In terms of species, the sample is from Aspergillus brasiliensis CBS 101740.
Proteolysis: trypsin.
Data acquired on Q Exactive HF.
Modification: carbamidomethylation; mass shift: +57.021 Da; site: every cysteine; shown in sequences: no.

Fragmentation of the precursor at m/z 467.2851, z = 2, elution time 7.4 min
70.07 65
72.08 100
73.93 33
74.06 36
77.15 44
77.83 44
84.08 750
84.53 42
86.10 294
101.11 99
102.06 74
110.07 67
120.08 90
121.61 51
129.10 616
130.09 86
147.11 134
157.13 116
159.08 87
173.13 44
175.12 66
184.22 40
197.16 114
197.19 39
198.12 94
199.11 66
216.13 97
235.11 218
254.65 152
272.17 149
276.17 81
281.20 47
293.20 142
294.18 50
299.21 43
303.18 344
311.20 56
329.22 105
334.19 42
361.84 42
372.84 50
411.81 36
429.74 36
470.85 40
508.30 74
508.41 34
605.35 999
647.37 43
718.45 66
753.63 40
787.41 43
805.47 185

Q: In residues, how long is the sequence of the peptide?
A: 8 amino acid residues.

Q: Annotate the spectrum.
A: 175.12: y1 +R | 272.17: y2 +P | 508.30: y4 +HV | 254.65: y4++ | 605.35: y5 +P | 303.18: y5++ | 805.47: y7 +SI | 216.13: b2 +KS | 329.22: b3 +I | 198.12: b2-H2O | 199.11: b2-NH3 | 311.20: b3-H2O | 101.11: a1 | 334.19: int. PHV | 70.07: immonium P | 72.08: immonium V | 84.08: immonium K-NH3 | 86.10: immonium L/I | 110.07: immonium H

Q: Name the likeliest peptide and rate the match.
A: KSIPHVPR 0.99

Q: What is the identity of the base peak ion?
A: You are looking at y5 at m/z 605.35, which corresponds to the last 5 residues (PHVPR), charge 1+.

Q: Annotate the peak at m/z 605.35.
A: m/z 605.35 is labelled y5, which refers to the last 5 residues (PHVPR), charge 1+.

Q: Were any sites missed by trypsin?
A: The chain stayed uncut after K1, which makes 1.